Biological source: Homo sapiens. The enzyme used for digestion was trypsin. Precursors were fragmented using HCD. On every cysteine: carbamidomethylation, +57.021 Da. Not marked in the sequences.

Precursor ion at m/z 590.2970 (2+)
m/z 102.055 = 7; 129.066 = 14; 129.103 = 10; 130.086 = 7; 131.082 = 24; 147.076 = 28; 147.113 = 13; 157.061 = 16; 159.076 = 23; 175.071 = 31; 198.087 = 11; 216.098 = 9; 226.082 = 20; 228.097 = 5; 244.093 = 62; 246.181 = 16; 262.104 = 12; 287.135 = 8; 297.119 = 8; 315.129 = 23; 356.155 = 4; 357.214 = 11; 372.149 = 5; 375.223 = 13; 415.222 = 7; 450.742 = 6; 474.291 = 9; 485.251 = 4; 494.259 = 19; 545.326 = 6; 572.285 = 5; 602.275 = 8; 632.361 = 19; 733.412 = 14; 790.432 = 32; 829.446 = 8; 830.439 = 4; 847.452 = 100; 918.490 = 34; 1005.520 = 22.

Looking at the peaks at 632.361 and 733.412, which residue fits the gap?
Between the peaks lies a gap of 101.051, matching threonine (T), for which the residue mass is 101.048.

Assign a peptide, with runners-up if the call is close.
SSSAGGTSAVEVK, probability 0.99

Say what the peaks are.
y9: 847.45
b3-H2O: 244.09
y10: 918.49
y8: 790.43
b2: 175.07
a2: 147.08
internal-SA-CO: 131.08
b4-H2O: 315.13
internal-SA: 159.08
y11: 1005.52
y11-H2O(2+): 494.26
y6: 632.36
b2-H2O: 157.06
y2: 246.18
y7: 733.41
internal-AG: 129.07
y3: 375.22
y1: 147.11
b3: 262.10
internal-SAG-H2O: 198.09
y3-H2O: 357.21
y1-H2O: 129.10
y4: 474.29
internal-SAG: 216.10
y9-H2O: 829.45
internal-AGGT: 287.14
E immonium: 102.06
y9-H2O(2+): 415.22
y1-NH3: 130.09
y5: 545.33
y10-H2O(2+): 450.74
b5-H2O: 372.15

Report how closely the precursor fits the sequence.
Theoretical m/z 590.2962; mass error +1.3 ppm.

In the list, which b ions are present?
b2 and b3.

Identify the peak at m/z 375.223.
The peak at m/z 375.223 belongs to y3, i.e. the last 3 residues (EVK), charge 1+.